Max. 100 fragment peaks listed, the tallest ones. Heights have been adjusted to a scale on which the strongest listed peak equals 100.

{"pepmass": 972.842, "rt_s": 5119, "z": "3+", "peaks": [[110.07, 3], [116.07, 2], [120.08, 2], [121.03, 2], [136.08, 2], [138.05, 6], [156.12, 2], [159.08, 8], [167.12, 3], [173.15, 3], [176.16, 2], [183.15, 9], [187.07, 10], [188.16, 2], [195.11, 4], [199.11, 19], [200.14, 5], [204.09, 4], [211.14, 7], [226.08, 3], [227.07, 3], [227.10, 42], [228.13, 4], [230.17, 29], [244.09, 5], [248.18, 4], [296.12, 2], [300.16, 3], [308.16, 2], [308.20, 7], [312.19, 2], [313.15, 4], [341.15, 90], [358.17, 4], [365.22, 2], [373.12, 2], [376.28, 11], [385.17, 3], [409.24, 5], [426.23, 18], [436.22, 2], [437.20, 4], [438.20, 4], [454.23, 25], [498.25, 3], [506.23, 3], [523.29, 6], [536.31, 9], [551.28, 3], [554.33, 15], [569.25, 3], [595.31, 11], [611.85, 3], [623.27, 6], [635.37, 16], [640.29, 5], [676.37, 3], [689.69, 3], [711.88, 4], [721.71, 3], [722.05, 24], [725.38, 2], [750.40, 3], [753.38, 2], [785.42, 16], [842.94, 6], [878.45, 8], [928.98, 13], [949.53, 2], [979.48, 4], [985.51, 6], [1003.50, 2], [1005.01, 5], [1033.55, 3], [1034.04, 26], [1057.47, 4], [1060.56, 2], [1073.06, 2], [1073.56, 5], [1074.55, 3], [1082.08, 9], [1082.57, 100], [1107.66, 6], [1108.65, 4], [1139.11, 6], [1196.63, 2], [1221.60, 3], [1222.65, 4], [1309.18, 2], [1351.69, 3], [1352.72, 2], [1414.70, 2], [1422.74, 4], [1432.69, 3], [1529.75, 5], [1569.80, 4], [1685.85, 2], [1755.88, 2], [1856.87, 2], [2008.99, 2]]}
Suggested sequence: DAIPENLPPLTADFAEDK[+229.1629]DVC[+57.0215]K[+229.1629] (confident)
Calculated monoisotopic mass: 2915.4992 Da
Bonds covered: 18 of 21
Protein's organism: Bos taurus
Residues the ladder does not order: D1-A2, P4-N6
Matched peaks: y15++ at 1082.57, internal-PEN at 341.15, whole tag at 230.17, y14++ at 1034.04, internal-IPEN at 454.23, y3 at 635.37, y9++ at 785.42, y5++ at 554.33, y12++ at 928.98, y1 at 376.28, internal-PPLTAD at 595.31, b2 at 187.07, y2 at 536.31, a2 at 159.08, y11++ at 878.45, internal-LPP at 308.20, y13++ at 985.51, y5 at 1107.66, b6-NH3 at 623.27, y10++ at 842.94, y16++ at 1139.11, b6 at 640.29, y15-H2O++ at 1073.56, internal-PPLT at 409.24, y9 at 1569.80, y8 at 1422.74, y8++ at 711.88, y4 at 750.40, b3 at 300.16, internal-PLTAD at 498.25, internal-PENLP at 551.28, y7++ at 676.37, y6++ at 611.85, y19++ at 1309.18, internal-PLT at 312.19, a7 at 725.38, immonium F at 120.08, y11 at 1755.88, b7 at 753.38, b10 at 1060.56

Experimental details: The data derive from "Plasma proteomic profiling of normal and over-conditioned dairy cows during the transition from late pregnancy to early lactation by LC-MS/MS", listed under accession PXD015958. In terms of species, the sample is from Bos taurus. The sample: strain: Holstein; material: blood plasma. Enzyme: trypsin. Acquisition instrument: Q Exactive Plus.